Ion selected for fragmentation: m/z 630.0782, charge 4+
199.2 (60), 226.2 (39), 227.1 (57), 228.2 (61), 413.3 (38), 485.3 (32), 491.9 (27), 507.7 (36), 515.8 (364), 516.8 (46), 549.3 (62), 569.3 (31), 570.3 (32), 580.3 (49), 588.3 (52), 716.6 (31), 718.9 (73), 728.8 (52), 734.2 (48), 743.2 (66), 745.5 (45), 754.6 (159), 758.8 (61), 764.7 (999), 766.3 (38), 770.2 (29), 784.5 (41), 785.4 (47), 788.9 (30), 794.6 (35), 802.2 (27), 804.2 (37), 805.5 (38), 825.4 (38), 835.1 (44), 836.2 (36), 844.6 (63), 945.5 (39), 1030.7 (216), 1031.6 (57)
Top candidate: LIGDAAKNQVAM(ox)NPQNTVFDAKR [90%]
PTMs: oxidation on M12
Molecular formula: C107H177N33O35S
Monoisotopic mass: 2516.2806 Da
Mass error: +1.2 ppm
Bonds covered: 6 of 22
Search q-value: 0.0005
Source protein: Heat shock 70 kDa protein 1-like (HSPA1L, A5A8V7)
Location: 52-74
Order taken from the database: G3-Q9, M12-N13, P14-Q15, N16-R23
Identified fragments: 764.7: y(21)+++, 754.6: y(13)++, 718.9: y(12)++, 199.2: a(2), 227.1: b(2), 588.3: y(10)++, 784.5: b(15)++, 804.2: y(14)++

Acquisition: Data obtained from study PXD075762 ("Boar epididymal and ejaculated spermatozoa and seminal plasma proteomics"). The analysed material came from Sus scrofa domesticus. Sample conditions: strain: Pietrain; material: epididymal spermatozoa; health: mature fertile; fraction: gel band 17; extract: SDS extraction, SDS-PAGE in-gel tryptic digest. Peptides were produced with trypsin as the protease. MS/MS on LTQ Orbitrap Velos, fragmentation by CID. Fragment m/z values are accurate only to about 0.5.